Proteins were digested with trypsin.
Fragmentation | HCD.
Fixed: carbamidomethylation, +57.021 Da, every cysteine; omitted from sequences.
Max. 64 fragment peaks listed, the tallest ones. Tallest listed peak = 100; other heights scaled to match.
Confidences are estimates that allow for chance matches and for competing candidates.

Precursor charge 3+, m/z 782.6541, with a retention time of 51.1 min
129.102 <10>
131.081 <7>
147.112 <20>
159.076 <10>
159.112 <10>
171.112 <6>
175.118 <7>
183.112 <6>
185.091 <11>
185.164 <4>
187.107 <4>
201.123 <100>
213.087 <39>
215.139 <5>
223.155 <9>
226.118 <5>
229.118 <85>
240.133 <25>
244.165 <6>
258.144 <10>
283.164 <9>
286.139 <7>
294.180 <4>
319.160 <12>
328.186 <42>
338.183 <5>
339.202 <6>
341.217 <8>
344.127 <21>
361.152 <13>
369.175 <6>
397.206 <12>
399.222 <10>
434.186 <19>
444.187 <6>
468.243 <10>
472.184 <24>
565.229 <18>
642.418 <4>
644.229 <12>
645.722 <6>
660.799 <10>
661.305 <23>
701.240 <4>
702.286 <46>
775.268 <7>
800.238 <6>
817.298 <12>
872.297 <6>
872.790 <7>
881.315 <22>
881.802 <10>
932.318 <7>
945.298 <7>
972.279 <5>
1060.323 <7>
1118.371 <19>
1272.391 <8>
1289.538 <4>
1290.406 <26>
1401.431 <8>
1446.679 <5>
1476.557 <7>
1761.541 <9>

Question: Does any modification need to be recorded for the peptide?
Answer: Yes, the peptide bears deamidation on N16.

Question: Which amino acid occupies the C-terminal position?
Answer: Lysine (K).

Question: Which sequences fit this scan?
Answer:
1. DLVASVPDMQGDGEDN[Deamidated]HMDGDK - 98%

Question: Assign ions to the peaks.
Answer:
201.123 a2
229.118 b2
702.286 y6
328.186 b3
213.087 internal PD
240.133 internal VAS-H2O
472.184 internal PDMQ
881.315 y16++
344.127 internal PDM
147.112 y1
434.186 y4
565.229 y5
319.160 y3
644.229 internal PDMQGD
185.091 internal PD-CO
129.102 y1-H2O
159.112 internal SV-CO
468.243 b5-H2O
159.076 internal AS
258.144 internal VAS
399.222 b4
131.081 internal AS-CO
645.722 y12++
171.112 internal VA
701.240 y13-NH3++
187.107 internal SV